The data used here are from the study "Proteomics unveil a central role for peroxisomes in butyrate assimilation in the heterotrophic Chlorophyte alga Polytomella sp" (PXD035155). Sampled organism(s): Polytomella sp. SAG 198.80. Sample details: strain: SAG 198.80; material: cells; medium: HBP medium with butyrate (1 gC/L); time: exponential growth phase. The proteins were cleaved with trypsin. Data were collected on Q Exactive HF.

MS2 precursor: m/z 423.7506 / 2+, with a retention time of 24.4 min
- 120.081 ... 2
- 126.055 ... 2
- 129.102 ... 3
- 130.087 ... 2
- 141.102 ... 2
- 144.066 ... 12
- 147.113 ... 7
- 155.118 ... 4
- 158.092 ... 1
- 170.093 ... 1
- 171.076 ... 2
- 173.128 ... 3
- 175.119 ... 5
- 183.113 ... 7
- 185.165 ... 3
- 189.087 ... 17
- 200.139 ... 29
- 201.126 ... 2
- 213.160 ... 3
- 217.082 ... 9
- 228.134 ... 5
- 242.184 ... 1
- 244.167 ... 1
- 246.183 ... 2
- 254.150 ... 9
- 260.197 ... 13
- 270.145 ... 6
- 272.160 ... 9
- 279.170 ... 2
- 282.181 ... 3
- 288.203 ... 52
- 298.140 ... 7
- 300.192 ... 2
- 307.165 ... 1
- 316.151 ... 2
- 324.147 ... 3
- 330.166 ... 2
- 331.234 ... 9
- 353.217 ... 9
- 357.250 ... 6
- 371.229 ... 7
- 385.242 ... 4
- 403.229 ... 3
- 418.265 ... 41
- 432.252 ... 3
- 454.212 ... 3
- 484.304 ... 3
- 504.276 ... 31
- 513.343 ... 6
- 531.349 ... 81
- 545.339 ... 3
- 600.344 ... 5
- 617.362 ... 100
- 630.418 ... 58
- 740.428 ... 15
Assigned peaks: y1 at 147.113, y2 at 260.197, y3 at 331.234, y4 at 418.265, y5 at 531.349, y6 at 630.418, b2 at 217.082, b3 at 316.151, y1-H2O at 129.102, y1-NH3 at 130.087, y2-H2O at 242.184, y4-NH3²⁺ at 201.126, y5-H2O at 513.343, b3-H2O at 298.140, a2 at 189.087, int VL-CO at 185.165, int VL at 213.160, int LSA-H2O at 254.150, int LSA at 272.160, int VLS-H2O at 282.181, int VLS at 300.192, int VLSA at 371.229, int LSAL at 385.242
Top hit: DTVLSALK
Confidence: 99%
Modified residues: none; Molecular formula: C37H67N9O13; Monoisotopic mass: 845.4858 Da; Error: +1.0 ppm; Cleavages seen: 6 of 7; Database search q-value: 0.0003; Measured neutral mass: 845.487 Da